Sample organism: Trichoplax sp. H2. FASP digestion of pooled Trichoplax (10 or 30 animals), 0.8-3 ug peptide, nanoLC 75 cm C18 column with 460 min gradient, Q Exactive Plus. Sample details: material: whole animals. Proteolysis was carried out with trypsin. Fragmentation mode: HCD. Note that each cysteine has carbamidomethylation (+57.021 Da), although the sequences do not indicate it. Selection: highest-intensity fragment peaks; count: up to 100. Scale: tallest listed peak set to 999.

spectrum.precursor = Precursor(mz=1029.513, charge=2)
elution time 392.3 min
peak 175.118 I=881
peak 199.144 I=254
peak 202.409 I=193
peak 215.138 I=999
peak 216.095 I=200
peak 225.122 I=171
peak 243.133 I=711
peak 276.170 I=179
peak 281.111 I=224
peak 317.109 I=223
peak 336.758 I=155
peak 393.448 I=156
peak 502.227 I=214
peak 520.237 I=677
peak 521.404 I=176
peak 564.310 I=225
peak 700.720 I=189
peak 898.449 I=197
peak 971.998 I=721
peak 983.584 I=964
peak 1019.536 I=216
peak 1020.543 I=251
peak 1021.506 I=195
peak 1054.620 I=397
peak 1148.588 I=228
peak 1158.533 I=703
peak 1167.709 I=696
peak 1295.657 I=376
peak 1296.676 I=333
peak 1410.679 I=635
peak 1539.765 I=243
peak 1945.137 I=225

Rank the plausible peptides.
DFKEKDFEQVVEFIER (prob. 99%)

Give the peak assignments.
ion	m/z
y1	175.12
b4-H2O	502.23
b4	520.24
y4	564.31
y14²⁺	898.45
y15²⁺	972.00
y8	1019.54
y8 M+1	1020.54
y9	1148.59
y10	1295.66
y11	1410.68

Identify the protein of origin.
glycine hydroxymethyltransferase (TRIADDRAFT_53932, B3RMF1, Trichoplax adhaerens), residues 464 to 479.

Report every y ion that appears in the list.
y1, y4, y8, y9, y10, y11, y14 and y15.

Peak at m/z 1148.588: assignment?
The ion y9 accounts for m/z 1148.588: the last 9 residues (EQVVEFIER), charge 1+.

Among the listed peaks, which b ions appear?
b4.